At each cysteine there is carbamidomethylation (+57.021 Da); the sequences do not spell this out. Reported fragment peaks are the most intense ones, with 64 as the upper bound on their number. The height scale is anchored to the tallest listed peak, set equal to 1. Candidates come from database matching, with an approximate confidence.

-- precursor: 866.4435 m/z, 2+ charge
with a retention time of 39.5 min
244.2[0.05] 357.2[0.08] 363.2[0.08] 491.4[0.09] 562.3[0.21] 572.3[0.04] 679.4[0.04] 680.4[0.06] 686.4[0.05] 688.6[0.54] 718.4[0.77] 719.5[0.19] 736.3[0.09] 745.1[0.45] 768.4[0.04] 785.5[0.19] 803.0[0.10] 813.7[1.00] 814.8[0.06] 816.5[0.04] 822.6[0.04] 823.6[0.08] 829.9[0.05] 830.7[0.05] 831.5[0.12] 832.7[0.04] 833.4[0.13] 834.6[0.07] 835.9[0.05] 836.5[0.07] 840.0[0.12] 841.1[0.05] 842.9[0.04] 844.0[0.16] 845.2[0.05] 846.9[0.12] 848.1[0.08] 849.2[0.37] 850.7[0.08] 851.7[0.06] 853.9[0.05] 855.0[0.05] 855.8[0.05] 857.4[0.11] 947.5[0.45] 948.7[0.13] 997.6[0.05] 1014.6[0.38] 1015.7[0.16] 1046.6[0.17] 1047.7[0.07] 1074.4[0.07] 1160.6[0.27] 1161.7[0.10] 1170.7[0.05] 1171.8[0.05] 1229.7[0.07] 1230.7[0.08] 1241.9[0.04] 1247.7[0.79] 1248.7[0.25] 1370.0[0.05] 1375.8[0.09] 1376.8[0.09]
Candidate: GWLKSNVNDGVAQSTR [99%]
Mods: none
Molecular formula: C73H118N24O25
Calculated mass: 1730.8700 Da
Precursor mass error: +1.4 ppm
Explained intensity: 64%
Bond coverage: 11 of 15
Protein match: Triosephosphate isomerase (Tpi1, P17751)
Organism: Mus musculus
Observed mass: 1730.872 Da
Interpreted peaks: y12 at 1247.7 | y7 at 718.4 | y13^2 at 688.6 | y9 at 947.5 | y14^2 at 745.1 | b9 at 1014.6 | y11 at 1160.6 | y12 isotope at 1248.7 | y5 at 562.3 | y7 isotope at 719.5 | b7 at 785.5 | y10 at 1046.6 | b9 isotope at 1015.7 | y8 at 833.4 | precursor-H2O^2 at 857.4 | y11 isotope at 1161.7 | y13 at 1375.8 | y4 at 491.4 | y13 isotope at 1376.8 | b3 at 357.2 | y12-NH3 at 1230.7 | y3 at 363.2 | y8 isotope at 834.6 | y12-H2O at 1229.7 | y10 isotope at 1047.7 | b9-NH3 at 997.6 | b6 at 686.4 | b2 at 244.2 | b11 at 1170.7 | b5 at 572.3 | y8-NH3 at 816.5 | b7-NH3 at 768.4

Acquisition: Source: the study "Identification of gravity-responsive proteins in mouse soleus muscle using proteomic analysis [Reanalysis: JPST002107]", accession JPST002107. Sampled organism(s): Mus musculus. Proteolysis was carried out with trypsin. Spectra from LTQ Orbitrap Elite, fragmentation method CID. Fragments were measured at unit resolution, so match them within 0.5 m/z.